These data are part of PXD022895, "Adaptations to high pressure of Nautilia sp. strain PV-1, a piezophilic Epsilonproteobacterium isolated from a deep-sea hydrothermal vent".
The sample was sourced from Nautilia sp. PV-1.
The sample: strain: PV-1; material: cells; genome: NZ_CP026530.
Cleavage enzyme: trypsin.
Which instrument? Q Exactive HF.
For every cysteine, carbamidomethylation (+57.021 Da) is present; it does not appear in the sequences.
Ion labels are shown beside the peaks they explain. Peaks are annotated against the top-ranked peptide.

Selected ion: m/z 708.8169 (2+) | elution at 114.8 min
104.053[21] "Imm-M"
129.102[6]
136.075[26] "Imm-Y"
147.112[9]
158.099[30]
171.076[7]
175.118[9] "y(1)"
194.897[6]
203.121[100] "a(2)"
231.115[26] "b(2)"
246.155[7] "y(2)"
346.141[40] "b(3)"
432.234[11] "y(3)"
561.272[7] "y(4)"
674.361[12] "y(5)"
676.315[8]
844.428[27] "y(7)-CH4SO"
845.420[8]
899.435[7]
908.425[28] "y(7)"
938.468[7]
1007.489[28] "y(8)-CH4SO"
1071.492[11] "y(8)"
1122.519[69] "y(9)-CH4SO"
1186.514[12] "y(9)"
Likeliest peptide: MVDYSM[Oxidation]LEWAR, 99%
Modifications: oxidation on M6; Monoisotopic mass: 1415.6214 Da; Matched intensity: 83%; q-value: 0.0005; Protein: Cytochrome D ubiquinol oxidase subunit I (NAMH_0093, B9L7C2); Location: 1-11; Neutral mass: 1415.619 Da